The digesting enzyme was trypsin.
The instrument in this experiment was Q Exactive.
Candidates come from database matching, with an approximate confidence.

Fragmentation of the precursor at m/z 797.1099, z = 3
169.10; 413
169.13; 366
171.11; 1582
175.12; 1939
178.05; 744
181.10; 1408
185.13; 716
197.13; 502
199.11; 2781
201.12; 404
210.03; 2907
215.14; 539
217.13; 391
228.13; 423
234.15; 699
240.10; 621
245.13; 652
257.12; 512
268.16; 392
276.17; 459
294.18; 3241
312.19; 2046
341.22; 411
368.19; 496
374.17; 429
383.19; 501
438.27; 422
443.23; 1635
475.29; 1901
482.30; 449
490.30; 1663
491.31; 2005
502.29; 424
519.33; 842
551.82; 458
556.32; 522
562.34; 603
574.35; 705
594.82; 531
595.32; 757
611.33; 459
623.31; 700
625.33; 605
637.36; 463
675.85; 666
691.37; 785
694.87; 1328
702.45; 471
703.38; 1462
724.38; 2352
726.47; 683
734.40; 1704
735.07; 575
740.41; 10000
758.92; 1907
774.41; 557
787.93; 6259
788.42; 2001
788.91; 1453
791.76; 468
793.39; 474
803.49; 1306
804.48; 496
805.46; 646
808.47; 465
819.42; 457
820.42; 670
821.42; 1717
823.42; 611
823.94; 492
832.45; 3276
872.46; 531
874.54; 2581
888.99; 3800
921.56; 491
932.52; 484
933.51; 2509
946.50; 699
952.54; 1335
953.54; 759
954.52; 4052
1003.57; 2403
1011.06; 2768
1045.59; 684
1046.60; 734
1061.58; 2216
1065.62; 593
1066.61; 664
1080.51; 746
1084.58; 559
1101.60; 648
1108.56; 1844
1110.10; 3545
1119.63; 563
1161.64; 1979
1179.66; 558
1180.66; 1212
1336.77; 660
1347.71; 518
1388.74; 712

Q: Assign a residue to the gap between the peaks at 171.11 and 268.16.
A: The residue matching the gap of 97.05 is proline (P), residue mass 97.05.

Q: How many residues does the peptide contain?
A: Its length is 23 residues.

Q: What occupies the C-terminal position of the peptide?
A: Lysine, symbol K.

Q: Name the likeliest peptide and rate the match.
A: GIPTLMLFKDGNVEATKVGALSK - very strong, 99%

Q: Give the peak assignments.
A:
b2	171.11
y4-NH3 2+	201.12
internal-VGA	228.13
y2	234.15
b3	268.16
internal-IPT-H2O	294.18
internal-IPT	312.19
internal-VGAL	341.22
internal-PTLM	443.23
y5	475.29
b5	482.30
y10 2+	502.29
y11 2+	551.82
y6	574.35
b6-H2O	595.32
y13 2+	637.36
y14 2+	694.87
y7	702.45
internal-PTLMLF	703.38
y21 3+	740.41
y15 2+	758.92
y8	803.49
y16-NH3 2+	823.94
y16 2+	832.45
y9	874.54
y17 2+	888.99
y18 2+	954.52
y10	1003.57
y19 2+	1011.06
y20 2+	1061.58
y21-NH3 2+	1101.60
y21 2+	1110.10
y14	1388.74